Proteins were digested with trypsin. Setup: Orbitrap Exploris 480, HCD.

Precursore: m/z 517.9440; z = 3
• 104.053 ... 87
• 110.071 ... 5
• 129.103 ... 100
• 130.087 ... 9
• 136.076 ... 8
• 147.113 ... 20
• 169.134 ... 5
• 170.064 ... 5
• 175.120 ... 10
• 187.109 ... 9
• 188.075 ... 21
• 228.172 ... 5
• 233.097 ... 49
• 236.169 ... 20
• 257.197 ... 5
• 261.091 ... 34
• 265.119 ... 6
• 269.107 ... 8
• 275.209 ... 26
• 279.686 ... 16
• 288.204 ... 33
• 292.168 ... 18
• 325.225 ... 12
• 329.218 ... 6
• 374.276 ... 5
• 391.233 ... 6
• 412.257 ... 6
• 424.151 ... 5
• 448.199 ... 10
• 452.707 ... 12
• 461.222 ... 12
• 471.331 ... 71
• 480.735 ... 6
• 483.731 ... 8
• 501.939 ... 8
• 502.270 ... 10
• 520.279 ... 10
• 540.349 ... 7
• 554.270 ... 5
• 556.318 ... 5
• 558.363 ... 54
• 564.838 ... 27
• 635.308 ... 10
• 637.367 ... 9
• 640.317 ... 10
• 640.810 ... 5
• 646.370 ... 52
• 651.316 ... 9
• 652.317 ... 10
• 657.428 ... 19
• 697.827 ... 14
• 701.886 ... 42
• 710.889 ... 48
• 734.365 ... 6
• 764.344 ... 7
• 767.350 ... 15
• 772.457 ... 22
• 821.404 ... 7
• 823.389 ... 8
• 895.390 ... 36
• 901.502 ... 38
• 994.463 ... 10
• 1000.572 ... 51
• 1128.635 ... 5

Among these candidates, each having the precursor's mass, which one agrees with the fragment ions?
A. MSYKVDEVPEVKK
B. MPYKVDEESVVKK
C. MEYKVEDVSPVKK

MEYKVEDVSPVKK, choice C. Matched b and y ions stand at 4 for A, 5 for B and 21 for C.

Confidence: 0.99
Peak annotations:
- y1, 147.113
- y2, 275.209
- y3, 374.276
- y4, 471.331
- y4^2, 236.169
- y5, 558.363
- y5^2, 279.686
- y6, 657.428
- y6^2, 329.218
- y7, 772.457
- y8, 901.502
- y9, 1000.572
- y10^2, 564.838
- y11^2, 646.370
- y12^2, 710.889
- b2, 261.091
- b3, 424.151
- b5, 651.316
- b7, 895.390
- b7^2, 448.199
- b8, 994.463
- y1-H2O, 129.103
- y1-NH3, 130.087
- y2-H2O, 257.197
- y5-H2O, 540.349
- y10-NH3^2, 556.318
- y11-H2O^2, 637.367
- y12-H2O^2, 701.886
- a2, 233.097
- internal-VS, 187.109
- internal-KV, 228.172
- internal-YK, 292.168
- internal-PVK, 325.225
- internal-YKV, 391.233
- internal-SPVK, 412.257
- internal-EYKV, 520.279
- imm(M), 104.053
- imm(Y), 136.076